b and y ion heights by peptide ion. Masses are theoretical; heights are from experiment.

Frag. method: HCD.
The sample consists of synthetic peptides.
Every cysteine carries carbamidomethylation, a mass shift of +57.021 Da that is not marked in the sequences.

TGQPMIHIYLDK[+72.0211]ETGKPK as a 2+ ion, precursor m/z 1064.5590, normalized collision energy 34
(147.113, 0.28) [y1+]
(159.076, 0.13) [b2+]
(244.166, 1.00) [y2+]
(287.135, 0.41) [b3+]
(372.261, 0.17) [y3+]
(384.188, 0.34) [b4+]
(429.282, 0.20) [y4+]
(515.228, 0.44) [b5+]
(530.330, 0.24) [y5+]
(628.312, 0.32) [b6+]
(750.906, 0.20) [y12++]
(765.371, 0.57) [b7+]
(807.448, 0.11) [y13++]
(859.488, 0.17) [y7+]
(878.455, 0.55) [b8+]
(921.495, 0.27) [y15++]
(974.515, 0.23) [y8+]
(1041.519, 0.30) [b9+]
(1087.599, 0.24) [y9+]
(1154.603, 0.12) [b10+]
(1250.663, 0.85) [y10+]
(1269.630, 0.27) [b11+]
(1363.747, 0.57) [y11+]
(1469.746, 0.22) [b12+]
(1500.806, 0.60) [y12+]
(1598.788, 0.14) [b13+]
(1613.890, 0.13) [y13+]

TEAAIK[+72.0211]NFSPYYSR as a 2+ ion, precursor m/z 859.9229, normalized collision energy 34
(175.119, 0.69) [y1+]
(231.098, 0.76) [b2+]
(262.151, 0.20) [y2+]
(302.135, 0.90) [b3+]
(373.172, 0.62) [b4+]
(425.214, 0.11) [y3+]
(588.278, 0.17) [y4+]
(685.330, 0.73) [y5+]
(772.362, 0.58) [y6+]
(919.431, 0.36) [y7+]
(1033.474, 1.00) [y8+]
(1233.590, 0.96) [y9+]
(1346.674, 0.47) [y10+]
(1417.711, 0.26) [y11+]
(1488.748, 0.20) [y12+]

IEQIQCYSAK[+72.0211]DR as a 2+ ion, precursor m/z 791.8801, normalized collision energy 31
(175.119, 0.44) [y1+]
(243.134, 0.52) [b2+]
(290.146, 0.15) [y2+]
(371.193, 1.00) [b3+]
(406.201, 0.01) [y6++]
(484.277, 0.13) [b4+]
(490.262, 0.11) [y3+]
(561.299, 0.19) [y4+]
(606.788, 0.01) [y9++]
(612.335, 0.02) [b5+]
(648.331, 0.46) [y5+]
(811.394, 0.50) [y6+]
(1099.484, 0.01) [y8+]
(1340.626, 0.01) [y10+]

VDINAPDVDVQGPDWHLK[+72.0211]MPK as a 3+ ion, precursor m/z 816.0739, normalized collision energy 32
(147.113, 0.25) [y1+]
(215.103, 0.57) [b2+]
(244.166, 1.00) [y2+]
(328.187, 0.25) [b3+]
(375.206, 0.26) [y3+]
(413.236, 0.06) [y6++]
(442.230, 0.09) [b4+]
(513.267, 0.38) [b5+]
(575.322, 0.28) [y4+]
(612.316, 0.03) [y9++]
(640.826, 0.16) [y10++]
(688.406, 0.13) [y5+]
(725.346, 0.02) [b7+]
(754.390, 0.18) [y12++]
(811.903, 0.04) [y13++]
(825.465, 0.05) [y6+]
(861.438, 0.66) [y14++]
(918.951, 0.19) [y15++]
(939.442, 0.05) [b9+]
(967.477, 0.73) [y16++]
(1002.996, 0.02) [y17++]
(1011.544, 0.10) [y7+]
(1036.508, 0.05) [b18++]
(1038.510, 0.05) [b10+]
(1223.624, 0.15) [y9+]
(1280.646, 0.43) [y10+]
(1408.704, 0.14) [y11+]
(1622.800, 0.09) [y13+]

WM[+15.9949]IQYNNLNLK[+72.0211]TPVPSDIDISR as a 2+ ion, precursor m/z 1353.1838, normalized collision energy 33
(175.119, 0.13) [y1+]
(262.151, 0.13) [y2+]
(334.122, 0.35) [b2+]
(375.235, 0.35) [y3+]
(447.206, 0.13) [b3+]
(490.262, 0.12) [y4+]
(575.265, 0.08) [b4+]
(603.346, 0.36) [y5+]
(700.375, 0.02) [y12++]
(718.373, 0.04) [y6+]
(738.328, 0.06) [b5+]
(805.405, 0.05) [y7+]
(902.458, 1.00) [y8+]
(902.459, 1.00) [b14++]
(966.414, 0.02) [b7+]
(1001.526, 0.03) [y9+]
(1079.498, 0.02) [b8+]
(1098.579, 0.94) [y10+]
(1193.541, 0.02) [b9+]
(1199.627, 0.55) [y11+]
(1306.625, 0.02) [b10+]
(1399.743, 0.27) [y12+]
(1512.827, 0.14) [y13+]
(1626.870, 0.19) [y14+]
(1739.954, 0.05) [y15+]
(1853.997, 0.03) [y16+]
(1968.040, 0.05) [y17+]

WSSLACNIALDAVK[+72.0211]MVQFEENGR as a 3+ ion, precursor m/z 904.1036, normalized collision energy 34
(175.119, 0.66) [y1+]
(232.140, 0.23) [y2+]
(274.119, 0.18) [b2+]
(346.183, 0.30) [y3+]
(475.226, 0.31) [y4+]
(604.269, 0.52) [y5+]
(751.337, 1.00) [y6+]
(879.396, 0.97) [y7+]
(978.464, 0.79) [y8+]
(1109.504, 0.96) [y9+]
(1309.620, 0.71) [y10+]
(1408.689, 0.20) [y11+]

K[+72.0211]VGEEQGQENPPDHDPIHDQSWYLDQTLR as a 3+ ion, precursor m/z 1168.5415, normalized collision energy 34
(175.119, 1.00) [y1+]
(300.192, 0.50) [b2+]
(357.213, 0.29) [b3+]
(517.309, 0.66) [y4+]
(781.373, 0.54) [y12++]
(886.442, 0.54) [y14++]
(1309.654, 0.45) [y10+]
(1424.680, 0.29) [y11+]
(1771.876, 0.41) [y14+]

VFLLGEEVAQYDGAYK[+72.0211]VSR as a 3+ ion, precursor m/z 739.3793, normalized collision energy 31
(175.119, 0.39) [y1+]
(247.144, 1.00) [b2+]
(262.151, 0.36) [y2+]
(281.171, 0.04) [y4++]
(360.228, 0.34) [b3+]
(361.219, 0.50) [y3+]
(362.703, 0.23) [y5++]
(426.732, 0.06) [y7++]
(473.312, 0.17) [b4+]
(484.246, 0.04) [y8++]
(530.334, 0.03) [b5+]
(561.336, 0.45) [y4+]
(659.376, 0.20) [b6+]
(724.399, 0.68) [y5+]
(788.419, 0.34) [b7+]
(795.436, 0.20) [y6+]
(852.457, 0.73) [y7+]
(872.413, 0.06) [y15++]
(887.487, 0.23) [b8+]
(958.524, 0.09) [b9+]
(967.484, 0.70) [y8+]
(1086.583, 0.04) [b10+]
(1130.548, 0.63) [y9+]
(1258.606, 0.20) [y10+]
(1329.643, 0.17) [y11+]
(1428.712, 0.03) [y12+]
(1492.732, 0.01) [b14+]
(1557.754, 0.01) [y13+]

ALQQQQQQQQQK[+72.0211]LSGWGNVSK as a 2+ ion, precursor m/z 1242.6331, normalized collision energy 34
(147.113, 0.20) [y1+]
(185.128, 0.28) [b2+]
(234.145, 0.50) [y2+]
(313.187, 0.30) [b3+]
(333.213, 0.28) [y3+]
(441.246, 0.23) [b4+]
(447.256, 0.28) [y4+]
(504.278, 0.93) [y5+]
(569.304, 0.32) [b5+]
(690.357, 0.32) [y6+]
(747.378, 0.70) [y7+]
(834.410, 1.00) [y8+]
(947.495, 0.52) [y9+]
(1147.611, 0.22) [y10+]

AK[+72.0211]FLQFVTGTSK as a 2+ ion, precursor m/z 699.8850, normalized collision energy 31
(147.113, 0.09) [y1+]
(234.145, 0.10) [y2+]
(272.160, 1.00) [b2+]
(335.193, 0.03) [y3+]
(392.214, 0.17) [y4+]
(404.224, 0.02) [b6++]
(419.229, 0.46) [b3+]
(490.774, 0.01) [y9++]
(493.262, 0.37) [y5+]
(504.282, 0.01) [b8++]
(532.313, 0.05) [b4+]
(583.316, 0.01) [b10++]
(592.330, 0.15) [y6+]
(660.372, 0.02) [b5+]
(664.366, 0.02) [y11++]
(739.398, 0.26) [y7+]
(807.440, 0.01) [b6+]
(867.457, 0.29) [y8+]
(906.508, 0.02) [b7+]
(980.541, 0.40) [y9+]
(1007.556, 0.01) [b8+]
(1064.578, 0.01) [b9+]
(1127.609, 0.57) [y10+]
(1165.625, 0.01) [b10+]

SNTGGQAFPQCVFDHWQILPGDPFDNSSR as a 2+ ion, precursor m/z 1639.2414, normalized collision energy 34
(175.119, 0.06) [y1+]
(262.151, 0.02) [y2+]
(349.183, 0.03) [y3+]
(360.151, 0.01) [b4+]
(463.226, 0.24) [y4+]
(545.231, 0.02) [b6+]
(578.253, 0.02) [y5+]
(616.269, 0.03) [b7+]
(763.337, 0.02) [b8+]
(822.374, 1.00) [y7+]
(994.422, 0.03) [y9+]
(1091.475, 0.35) [y10+]
(1204.559, 0.11) [y11+]
(1317.643, 0.04) [y12+]
(1445.702, 0.03) [y13+]
(1631.781, 0.02) [y14+]
(1646.702, 0.02) [b15+]
(1768.840, 0.02) [y15+]
(1832.781, 0.01) [b16+]

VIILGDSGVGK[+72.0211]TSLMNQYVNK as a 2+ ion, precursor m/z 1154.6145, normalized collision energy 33
(213.160, 1.00) [b2+]
(261.156, 0.38) [y2+]
(326.244, 0.33) [b3+]
(523.287, 0.22) [y4+]
(765.389, 0.27) [y6+]
(896.429, 0.30) [y7+]
(911.520, 0.18) [b10+]
(1009.514, 0.24) [y8+]
(1096.546, 0.33) [y9+]
(1197.593, 0.27) [y10+]
(1454.731, 0.38) [y12+]
(1697.853, 0.27) [y15+]
(1869.901, 0.22) [y17+]

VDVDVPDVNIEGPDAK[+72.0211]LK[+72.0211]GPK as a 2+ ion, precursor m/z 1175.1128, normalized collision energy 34
(147.113, 0.04) [y1+]
(215.103, 0.63) [b2+]
(244.166, 0.09) [y2+]
(301.187, 0.23) [y3+]
(314.171, 0.32) [b3+]
(429.198, 1.00) [b4+]
(501.303, 0.27) [y4+]
(528.266, 0.11) [b5+]
(614.387, 0.20) [y5+]
(740.346, 0.07) [b7+]
(814.503, 0.13) [y6+]
(885.540, 0.25) [y7+]
(911.483, 0.07) [y16++]
(1097.620, 0.28) [y9+]
(1154.642, 0.80) [y10+]
(1283.684, 0.56) [y11+]
(1396.768, 0.18) [y12+]
(1510.811, 0.28) [y13+]
(1609.880, 0.05) [y14+]
(1724.906, 0.04) [y15+]
(1821.959, 0.45) [y16+]